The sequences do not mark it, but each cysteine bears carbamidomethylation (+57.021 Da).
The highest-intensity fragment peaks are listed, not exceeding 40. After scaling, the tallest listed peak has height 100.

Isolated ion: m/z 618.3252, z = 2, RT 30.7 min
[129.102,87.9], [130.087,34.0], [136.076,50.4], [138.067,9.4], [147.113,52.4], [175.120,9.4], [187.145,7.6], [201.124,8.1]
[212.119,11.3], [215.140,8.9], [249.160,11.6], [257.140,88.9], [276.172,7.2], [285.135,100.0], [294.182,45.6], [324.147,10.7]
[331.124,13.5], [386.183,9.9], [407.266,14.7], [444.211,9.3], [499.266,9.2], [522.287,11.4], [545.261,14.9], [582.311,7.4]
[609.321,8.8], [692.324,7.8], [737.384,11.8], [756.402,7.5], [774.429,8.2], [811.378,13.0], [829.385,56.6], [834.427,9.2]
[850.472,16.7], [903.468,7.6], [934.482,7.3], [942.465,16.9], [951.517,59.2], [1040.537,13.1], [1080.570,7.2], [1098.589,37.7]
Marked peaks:
| m/z | ion |
|---|---|
| 147.113 | y1 |
| 294.182 | y2 |
| 407.266 | y3 |
| 737.384 | y6 |
| 850.472 | y7 |
| 951.517 | y8 |
| 1098.589 | y9 |
| 285.135 | b2 |
| 386.183 | b3 |
| 499.266 | b4 |
| 829.385 | b7 |
| 942.465 | b8 |
| 129.102 | y1-H2O |
| 130.087 | y1-NH3 |
| 276.172 | y2-H2O |
| 934.482 | y8-NH3 |
| 1080.570 | y9-H2O |
| 582.311 | b5-H2O |
| 811.378 | b7-H2O |
| 257.140 | a2 |
| 609.321 | parent-H2O++ |
| 187.145 | internal TL-CO |
| 215.140 | internal TL |
| 331.124 | internal TND |
| 444.211 | internal LTND |
Rank 1: HFTLTNDIFK
Confidence: very strong, 99%
Modifications: none; Formula: C58H86N14O16; Theoretical neutral mass: 1234.6346 Da; Precursor error: +1.0 ppm; Observed mass: 1234.636 Da

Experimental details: Sample details: organism: Plasmodium falciparum; strain: NF54; extract: streptavidin pull-down of biotinylated proteins; method: nanoLC-MS/MS Orbitrap Exploris 480 DDA positive mode. Protein digestion was performed with trypsin. Fragmentation was done with HCD.